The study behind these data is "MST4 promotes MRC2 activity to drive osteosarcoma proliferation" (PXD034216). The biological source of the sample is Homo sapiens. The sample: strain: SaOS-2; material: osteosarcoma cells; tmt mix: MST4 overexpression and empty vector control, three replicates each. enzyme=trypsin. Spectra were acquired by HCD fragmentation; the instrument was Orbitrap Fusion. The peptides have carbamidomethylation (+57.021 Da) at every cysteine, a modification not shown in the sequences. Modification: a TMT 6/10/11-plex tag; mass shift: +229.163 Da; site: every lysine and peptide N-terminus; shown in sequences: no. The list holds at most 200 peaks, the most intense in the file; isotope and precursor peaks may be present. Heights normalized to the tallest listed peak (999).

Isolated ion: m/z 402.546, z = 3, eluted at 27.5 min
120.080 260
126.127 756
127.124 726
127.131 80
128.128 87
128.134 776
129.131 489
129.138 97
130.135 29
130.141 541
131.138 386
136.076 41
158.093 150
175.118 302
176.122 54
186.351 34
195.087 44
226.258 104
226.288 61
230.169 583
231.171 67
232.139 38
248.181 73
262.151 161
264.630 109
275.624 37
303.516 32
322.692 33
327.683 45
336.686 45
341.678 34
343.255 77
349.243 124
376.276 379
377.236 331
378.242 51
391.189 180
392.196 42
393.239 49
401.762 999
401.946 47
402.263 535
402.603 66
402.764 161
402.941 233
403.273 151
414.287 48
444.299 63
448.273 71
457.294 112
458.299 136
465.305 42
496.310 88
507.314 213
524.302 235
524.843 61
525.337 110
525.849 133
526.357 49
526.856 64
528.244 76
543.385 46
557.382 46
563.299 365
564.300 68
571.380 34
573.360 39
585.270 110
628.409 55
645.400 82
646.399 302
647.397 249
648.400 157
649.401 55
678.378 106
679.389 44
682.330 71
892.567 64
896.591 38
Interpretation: FFPGHESR
Posterior probability: 0.99
Other contenders: none
Modified residues: only the fixed ones
Chemical formula: C53[13C]4H81N14[15N]O14
Calculated monoisotopic mass: 1204.6192 Da
Explained intensity: 54%
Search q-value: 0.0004
Source protein: U3 small nucleolar RNA-associated protein 4 homolog (UTP4, Q969X6)
Location: 54-61
Organism: Homo sapiens
Neutral mass: 1204.616 Da
Fragment matches:
Imm-F: 120.080
reporter: 126.127
reporter: 127.124
reporter: 127.131
reporter: 128.128
reporter: 128.134
reporter: 129.131
reporter: 129.138
reporter: 130.135
reporter: 130.141
reporter: 131.138
y1-NH3: 158.093
y1: 175.118
y1 isotope: 176.122
cleaved tag: 230.169
cleaved tag isotope: 231.171
y2: 262.151
y4++: 264.630
a1: 349.243
b1: 377.236
b1 isotope: 378.242
y3: 391.189
y3 isotope: 392.196
a2: 496.310
b2: 524.302
y4: 528.244
y5: 585.270
b4: 678.378
y6: 682.330